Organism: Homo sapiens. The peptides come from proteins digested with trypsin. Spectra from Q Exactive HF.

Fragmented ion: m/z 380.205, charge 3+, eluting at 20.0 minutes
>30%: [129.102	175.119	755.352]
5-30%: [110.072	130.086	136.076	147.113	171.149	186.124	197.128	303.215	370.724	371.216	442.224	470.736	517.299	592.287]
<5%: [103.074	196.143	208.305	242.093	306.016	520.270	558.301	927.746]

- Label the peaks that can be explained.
  136.076: immonium Y
171.149: a2
175.119: y1
303.215: y2
442.224: y6++
470.736: y7++
520.270: y8++
592.287: y4
755.352: y5

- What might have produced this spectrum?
  1. VVGKYC(cam)EKR (firm, 99%)

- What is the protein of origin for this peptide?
  Clathrin heavy chain 1 (CLTC, Q00610), residues 904 to 912.

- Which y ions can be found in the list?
  y1, y2, y4, y5, y6, y7 and y8.

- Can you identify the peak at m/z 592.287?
  You are looking at y4 at m/z 592.287, which corresponds to the last 4 residues (CEKR), charge 1+.